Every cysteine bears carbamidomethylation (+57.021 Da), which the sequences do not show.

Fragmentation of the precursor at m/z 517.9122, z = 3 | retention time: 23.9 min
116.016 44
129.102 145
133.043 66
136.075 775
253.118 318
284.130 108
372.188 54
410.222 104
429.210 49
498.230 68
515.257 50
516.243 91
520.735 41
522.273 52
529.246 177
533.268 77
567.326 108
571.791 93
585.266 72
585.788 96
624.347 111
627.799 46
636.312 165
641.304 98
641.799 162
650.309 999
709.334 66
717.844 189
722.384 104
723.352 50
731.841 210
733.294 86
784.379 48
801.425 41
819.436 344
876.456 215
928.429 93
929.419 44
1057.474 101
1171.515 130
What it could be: {"KNEGSCGPARIEYA": "99%"}
Modifications: only the fixed ones
Chemical formula: C64H102N20O23S
Theoretical neutral mass: 1550.7147 Da
Mass error: +0.0 ppm
Share of listed intensity explained: 71%
Cleavages seen: 10 of 13
Labelled peaks: b12++ 650.309; Y immonium 136.075; y7 819.436; y2 253.118; y8 876.456; b13++ 731.841; b10++ 529.246; b12-NH3++ 641.799; int PARIE 567.326; y6 722.384; y7++ 410.222; b12-H2O++ 641.304; b11++ 585.788; b5 516.243; b7 733.294; b5-H2O 498.230; C(cam) immonium 133.043; b3 372.188; b4 429.210; b10-NH3++ 520.735; y7-H2O 801.425

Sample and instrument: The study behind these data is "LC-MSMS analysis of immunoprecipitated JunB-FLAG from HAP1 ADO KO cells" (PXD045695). The sample derives from Homo sapiens. Flag-Trap immunoprecipitation of JUNB-FLAG, on-bead reduction (DTT), alkylation (chloroacetamide), overnight Arg-C digestion, C18 desalting; nanoLC (Ultimate 3000, EASY-spray) coupled to Orbitrap Eclipse, label-free DDA. The sample: strain: HAP1; material: cells; genotype: ADO knockout, transfected with JUNB-FLAG plasmid; health: chronic myelogenous leukemia derived cell line; treatment: non-targeting control siRNA; dose: 25 nM siRNA; medium: IMDM; extract: JUNB-FLAG immunoprecipitation (Flag-Trap), Arg-C digest. MS2 spectra: HCD, acquired on Orbitrap Eclipse.